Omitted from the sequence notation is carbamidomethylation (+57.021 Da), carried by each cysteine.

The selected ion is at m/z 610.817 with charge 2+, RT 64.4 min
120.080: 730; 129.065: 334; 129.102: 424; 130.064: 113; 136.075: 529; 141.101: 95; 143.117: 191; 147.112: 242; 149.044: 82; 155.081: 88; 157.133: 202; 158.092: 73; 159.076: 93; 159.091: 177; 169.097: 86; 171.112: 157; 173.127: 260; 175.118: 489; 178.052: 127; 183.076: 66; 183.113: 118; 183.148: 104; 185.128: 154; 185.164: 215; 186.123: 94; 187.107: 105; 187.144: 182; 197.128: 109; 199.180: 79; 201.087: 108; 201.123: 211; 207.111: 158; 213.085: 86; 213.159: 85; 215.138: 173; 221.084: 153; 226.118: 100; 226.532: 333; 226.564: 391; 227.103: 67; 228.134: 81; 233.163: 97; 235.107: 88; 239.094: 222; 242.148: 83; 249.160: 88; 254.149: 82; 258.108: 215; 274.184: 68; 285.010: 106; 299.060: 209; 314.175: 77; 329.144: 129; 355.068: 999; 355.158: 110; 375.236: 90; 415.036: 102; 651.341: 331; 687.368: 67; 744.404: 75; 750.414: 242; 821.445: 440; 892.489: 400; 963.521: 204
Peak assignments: 175.118: y1 +R | 375.236: y3 +SL | 651.341: y5 +FE | 750.414: y6 +V | 821.445: y7 +A | 892.489: y8 +A | 963.521: y9 +A | 129.065: b2 +GA | 258.108: b3 +E | 329.144: b4 +A | 158.092: y1-NH3 | 242.148: int(AAV) | 120.080: F immonium
Proposed peptide: GAEAAAVFESLR
Conf.: very strong
Formula: C53H85N15O18
Share of listed intensity explained: 31%
Neutral mass: 1219.619 Da

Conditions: Sample details: material: tomb wall material. Protein digestion was performed with trypsin. Measurements were performed with Orbitrap Exploris 480 as the instrument.